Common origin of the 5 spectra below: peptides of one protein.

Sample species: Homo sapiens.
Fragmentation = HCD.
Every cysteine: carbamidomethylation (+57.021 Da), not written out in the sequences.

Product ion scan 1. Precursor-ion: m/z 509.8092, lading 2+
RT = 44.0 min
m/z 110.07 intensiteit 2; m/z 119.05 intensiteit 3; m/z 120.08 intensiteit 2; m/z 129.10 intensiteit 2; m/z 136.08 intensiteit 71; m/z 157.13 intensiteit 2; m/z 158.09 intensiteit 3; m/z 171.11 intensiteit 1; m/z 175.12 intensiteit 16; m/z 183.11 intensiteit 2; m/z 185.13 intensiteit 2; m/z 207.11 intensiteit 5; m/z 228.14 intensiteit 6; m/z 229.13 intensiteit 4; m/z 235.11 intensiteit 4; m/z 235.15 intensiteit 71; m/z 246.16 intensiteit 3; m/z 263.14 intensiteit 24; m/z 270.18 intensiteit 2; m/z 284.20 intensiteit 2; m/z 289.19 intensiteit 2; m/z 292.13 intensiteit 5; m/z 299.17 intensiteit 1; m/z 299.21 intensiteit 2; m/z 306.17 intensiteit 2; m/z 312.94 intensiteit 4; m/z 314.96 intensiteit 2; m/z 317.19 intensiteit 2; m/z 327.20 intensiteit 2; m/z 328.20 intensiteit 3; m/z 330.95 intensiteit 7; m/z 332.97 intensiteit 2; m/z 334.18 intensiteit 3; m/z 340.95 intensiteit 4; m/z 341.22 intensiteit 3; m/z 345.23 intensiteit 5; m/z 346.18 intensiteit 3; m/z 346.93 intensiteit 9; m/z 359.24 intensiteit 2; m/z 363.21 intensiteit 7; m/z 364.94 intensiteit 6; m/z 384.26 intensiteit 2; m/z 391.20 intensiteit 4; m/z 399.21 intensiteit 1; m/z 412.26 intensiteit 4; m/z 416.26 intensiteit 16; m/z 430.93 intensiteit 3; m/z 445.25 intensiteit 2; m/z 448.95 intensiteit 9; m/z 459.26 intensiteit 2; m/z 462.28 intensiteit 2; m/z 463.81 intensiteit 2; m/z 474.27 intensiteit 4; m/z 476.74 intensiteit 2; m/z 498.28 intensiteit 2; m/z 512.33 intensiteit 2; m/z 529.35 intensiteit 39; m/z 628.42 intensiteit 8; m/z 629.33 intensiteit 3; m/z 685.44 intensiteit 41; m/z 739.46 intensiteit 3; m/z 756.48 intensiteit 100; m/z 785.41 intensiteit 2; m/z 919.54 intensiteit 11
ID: VYAGVLAVAR
Conf.: 99%
Interpreted peaks:
136.08 → immonium Y
157.13 → internal LA-CO
158.09 → y1-NH3
171.11 → internal AV
175.12 → y1
185.13 → internal LA
228.14 → internal AGV
229.13 → y2-NH3
235.15 → a2
246.16 → y2
263.14 → b2
270.18 → internal GVL
284.20 → internal VLA
292.13 → internal YAG
328.20 → y3-NH3
334.18 → b3
341.22 → internal AGVL
345.23 → y3
363.21 → a4
391.20 → b4
416.26 → y4
512.33 → y5-NH3
529.35 → y5
628.42 → y6
685.44 → y7
739.46 → y8-NH3
756.48 → y8
919.54 → y9

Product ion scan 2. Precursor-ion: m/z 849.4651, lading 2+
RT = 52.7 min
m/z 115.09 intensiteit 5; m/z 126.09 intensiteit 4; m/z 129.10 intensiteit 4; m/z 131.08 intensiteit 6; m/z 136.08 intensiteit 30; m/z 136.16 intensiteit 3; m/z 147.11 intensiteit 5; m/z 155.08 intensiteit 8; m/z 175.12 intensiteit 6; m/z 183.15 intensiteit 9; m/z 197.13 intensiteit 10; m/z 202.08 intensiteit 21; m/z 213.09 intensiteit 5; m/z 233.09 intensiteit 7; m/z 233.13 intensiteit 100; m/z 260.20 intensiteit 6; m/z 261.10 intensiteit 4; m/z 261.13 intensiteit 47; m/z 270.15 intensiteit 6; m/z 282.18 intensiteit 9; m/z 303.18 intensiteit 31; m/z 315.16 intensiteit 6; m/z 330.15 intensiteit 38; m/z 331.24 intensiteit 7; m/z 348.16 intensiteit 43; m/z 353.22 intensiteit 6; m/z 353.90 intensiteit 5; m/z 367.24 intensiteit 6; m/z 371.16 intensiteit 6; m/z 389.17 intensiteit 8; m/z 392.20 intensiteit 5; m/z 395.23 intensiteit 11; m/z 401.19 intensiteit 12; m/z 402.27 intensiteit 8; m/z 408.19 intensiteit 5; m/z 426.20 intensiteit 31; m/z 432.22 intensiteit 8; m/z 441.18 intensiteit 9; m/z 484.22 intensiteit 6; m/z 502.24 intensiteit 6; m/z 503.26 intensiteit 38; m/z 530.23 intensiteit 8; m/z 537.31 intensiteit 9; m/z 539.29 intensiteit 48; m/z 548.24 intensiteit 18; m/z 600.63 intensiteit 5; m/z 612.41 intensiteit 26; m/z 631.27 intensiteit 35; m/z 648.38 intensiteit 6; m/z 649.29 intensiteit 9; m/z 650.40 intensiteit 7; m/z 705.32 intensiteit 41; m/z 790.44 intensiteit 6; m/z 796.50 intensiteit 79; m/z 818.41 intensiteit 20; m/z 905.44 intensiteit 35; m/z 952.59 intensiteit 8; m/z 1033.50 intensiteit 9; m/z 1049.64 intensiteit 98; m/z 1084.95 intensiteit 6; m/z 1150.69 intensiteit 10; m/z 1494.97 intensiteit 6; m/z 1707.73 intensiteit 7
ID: PYSAETPGVPSPIAALK
Conf.: 99%
Interpreted peaks:
129.10 → y1-H2O
136.08 → immonium Y
147.11 → y1
155.08 → internal PG
197.13 → internal VP
233.13 → a2
260.20 → y2
261.13 → b2
282.18 → internal PIA
330.15 → b3-H2O
331.24 → y3
348.16 → b3
353.22 → internal PIAA
389.17 → internal SAET
395.23 → internal PSPI
401.19 → b4-H2O
402.27 → y4
530.23 → b5-H2O
537.31 → internal PSPIAA
548.24 → b5
612.41 → y6
631.27 → b6-H2O
649.29 → b6
796.50 → y8
952.59 → y10
1049.64 → y11
1150.69 → y12

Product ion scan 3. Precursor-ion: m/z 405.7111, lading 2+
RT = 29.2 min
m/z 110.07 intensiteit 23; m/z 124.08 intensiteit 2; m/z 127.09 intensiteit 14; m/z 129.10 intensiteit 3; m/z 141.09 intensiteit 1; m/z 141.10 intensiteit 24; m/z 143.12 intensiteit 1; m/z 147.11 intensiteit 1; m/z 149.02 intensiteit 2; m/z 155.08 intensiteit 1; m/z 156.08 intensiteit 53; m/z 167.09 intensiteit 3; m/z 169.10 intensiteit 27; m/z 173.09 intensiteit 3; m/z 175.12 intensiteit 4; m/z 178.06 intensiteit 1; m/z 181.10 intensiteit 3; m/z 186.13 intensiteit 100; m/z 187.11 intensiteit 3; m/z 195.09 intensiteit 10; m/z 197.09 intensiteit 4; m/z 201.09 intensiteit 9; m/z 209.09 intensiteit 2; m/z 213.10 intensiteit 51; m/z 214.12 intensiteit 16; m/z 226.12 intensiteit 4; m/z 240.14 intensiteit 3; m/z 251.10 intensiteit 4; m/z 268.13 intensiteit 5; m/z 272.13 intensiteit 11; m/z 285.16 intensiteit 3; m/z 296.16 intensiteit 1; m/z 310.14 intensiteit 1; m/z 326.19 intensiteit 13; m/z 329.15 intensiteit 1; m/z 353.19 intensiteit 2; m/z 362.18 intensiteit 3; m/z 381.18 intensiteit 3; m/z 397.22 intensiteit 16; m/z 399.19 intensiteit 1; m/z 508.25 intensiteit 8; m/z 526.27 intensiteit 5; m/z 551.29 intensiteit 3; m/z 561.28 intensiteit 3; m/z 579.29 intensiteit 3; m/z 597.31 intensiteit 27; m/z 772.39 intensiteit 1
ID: NVAEALGH
Conf.: 99%
Interpreted peaks:
110.07 → immonium H
156.08 → y1
173.09 → internal AE-CO
186.13 → a2
195.09 → y2-H2O
197.09 → b2-NH3
201.09 → internal AE
213.10 → y2
214.12 → b2
268.13 → b3-NH3
272.13 → internal AEA
285.16 → b3
326.19 → y3
397.22 → y4
508.25 → y5-H2O
526.27 → y5
579.29 → y6-H2O
597.31 → y6

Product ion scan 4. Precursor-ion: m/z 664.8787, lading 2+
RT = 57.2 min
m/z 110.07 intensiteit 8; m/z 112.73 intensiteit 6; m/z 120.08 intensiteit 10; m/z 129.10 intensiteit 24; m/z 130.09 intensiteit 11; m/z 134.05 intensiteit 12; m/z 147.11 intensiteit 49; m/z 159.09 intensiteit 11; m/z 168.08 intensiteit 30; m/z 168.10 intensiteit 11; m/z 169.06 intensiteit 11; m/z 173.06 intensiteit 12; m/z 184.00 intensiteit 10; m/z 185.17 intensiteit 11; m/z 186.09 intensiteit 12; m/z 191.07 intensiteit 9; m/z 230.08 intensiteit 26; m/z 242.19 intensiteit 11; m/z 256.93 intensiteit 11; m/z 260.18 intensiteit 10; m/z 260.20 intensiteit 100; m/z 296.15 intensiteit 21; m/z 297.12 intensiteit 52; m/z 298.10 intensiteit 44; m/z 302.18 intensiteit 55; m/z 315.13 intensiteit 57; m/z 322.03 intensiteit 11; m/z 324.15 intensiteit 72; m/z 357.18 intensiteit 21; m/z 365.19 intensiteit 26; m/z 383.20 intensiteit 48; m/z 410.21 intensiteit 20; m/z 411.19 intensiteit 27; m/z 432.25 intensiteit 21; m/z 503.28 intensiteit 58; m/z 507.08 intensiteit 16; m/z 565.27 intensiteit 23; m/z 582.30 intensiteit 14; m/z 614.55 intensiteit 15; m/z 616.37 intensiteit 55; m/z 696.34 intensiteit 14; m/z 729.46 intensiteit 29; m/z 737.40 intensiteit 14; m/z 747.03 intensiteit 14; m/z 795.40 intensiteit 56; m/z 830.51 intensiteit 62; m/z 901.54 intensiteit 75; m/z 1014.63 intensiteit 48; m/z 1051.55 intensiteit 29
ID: QGEIATILAGDIK
Conf.: 99%
Interpreted peaks:
129.10 → y1-H2O
130.09 → y1-NH3
147.11 → y1
168.08 → b2-H2O
169.06 → b2-NH3
173.06 → internal GD
186.09 → b2
242.19 → y2-H2O
260.20 → y2
297.12 → b3-H2O
298.10 → b3-NH3
315.13 → b3
357.18 → internal LAGD
410.21 → b4-H2O
411.19 → b4-NH3
432.25 → y4
503.28 → y5
616.37 → y6
729.46 → y7
830.51 → y8
901.54 → y9
1014.63 → y10
1051.55 → b11-H2O

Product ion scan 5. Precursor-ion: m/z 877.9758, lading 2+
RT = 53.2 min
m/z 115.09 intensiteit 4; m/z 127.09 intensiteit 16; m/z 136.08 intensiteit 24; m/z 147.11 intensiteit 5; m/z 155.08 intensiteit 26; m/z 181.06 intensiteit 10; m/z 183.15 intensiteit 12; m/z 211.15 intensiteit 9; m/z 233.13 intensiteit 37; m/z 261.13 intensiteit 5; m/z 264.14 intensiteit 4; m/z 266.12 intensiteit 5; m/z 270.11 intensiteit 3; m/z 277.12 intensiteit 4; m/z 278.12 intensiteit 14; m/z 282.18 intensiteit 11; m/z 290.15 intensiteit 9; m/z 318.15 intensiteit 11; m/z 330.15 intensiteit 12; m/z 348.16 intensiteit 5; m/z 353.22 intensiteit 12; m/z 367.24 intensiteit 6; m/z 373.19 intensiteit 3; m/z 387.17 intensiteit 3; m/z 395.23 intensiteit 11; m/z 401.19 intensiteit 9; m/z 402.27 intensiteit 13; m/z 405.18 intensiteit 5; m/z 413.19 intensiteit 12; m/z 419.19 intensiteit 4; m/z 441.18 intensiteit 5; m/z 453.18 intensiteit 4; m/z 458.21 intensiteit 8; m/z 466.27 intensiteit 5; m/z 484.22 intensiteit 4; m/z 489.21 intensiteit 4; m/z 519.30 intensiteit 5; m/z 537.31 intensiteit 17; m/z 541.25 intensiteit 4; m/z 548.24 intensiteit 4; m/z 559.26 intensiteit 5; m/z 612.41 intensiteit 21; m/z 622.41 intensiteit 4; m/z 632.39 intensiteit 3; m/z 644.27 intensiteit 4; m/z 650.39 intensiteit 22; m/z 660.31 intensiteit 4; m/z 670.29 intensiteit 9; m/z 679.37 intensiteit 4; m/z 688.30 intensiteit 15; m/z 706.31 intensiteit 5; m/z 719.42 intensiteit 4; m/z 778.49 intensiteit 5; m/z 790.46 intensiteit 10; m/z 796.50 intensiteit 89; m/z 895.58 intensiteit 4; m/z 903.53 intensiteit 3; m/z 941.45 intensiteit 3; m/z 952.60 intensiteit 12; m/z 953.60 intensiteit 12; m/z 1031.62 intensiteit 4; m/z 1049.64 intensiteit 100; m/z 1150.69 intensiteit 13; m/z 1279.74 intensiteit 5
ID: GPYSAETPGVPSPIAALK
Conf.: 99%
Interpreted peaks:
127.09 → a2
136.08 → immonium Y
147.11 → y1
155.08 → b2
183.15 → internal PI-CO
211.15 → internal PI
233.13 → internal PY-CO
261.13 → internal PY
282.18 → internal PIA
290.15 → a3
318.15 → b3
330.15 → internal PYS-H2O
348.16 → internal PYS
353.22 → internal PIAA
387.17 → b4-H2O
395.23 → internal PSPI
402.27 → y4
405.18 → b4
419.19 → internal PYSA
458.21 → b5-H2O
466.27 → internal PSPIA
537.31 → internal PSPIAA
548.24 → internal PYSAE
612.41 → y6
688.30 → b7-H2O
706.31 → b7
719.42 → y15^2+
778.49 → y8-H2O
796.50 → y8
895.58 → y9
941.45 → b10-H2O
952.60 → y10
953.60 → y10 M+1
1031.62 → y11-H2O
1049.64 → y11
1150.69 → y12
1279.74 → y13

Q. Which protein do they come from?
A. Interferon regulatory factor 2-binding protein 1 (IRF2BP1, Q8IU81).

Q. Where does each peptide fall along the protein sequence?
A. VYAGVLAVAR (285-294), GPYSAETPGVPSPIAALK (410-427), PYSAETPGVPSPIAALK (411-427), NVAEALGH (428-435), QGEIATILAGDIK (565-577).

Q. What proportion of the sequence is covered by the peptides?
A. 49/584 residues (8%).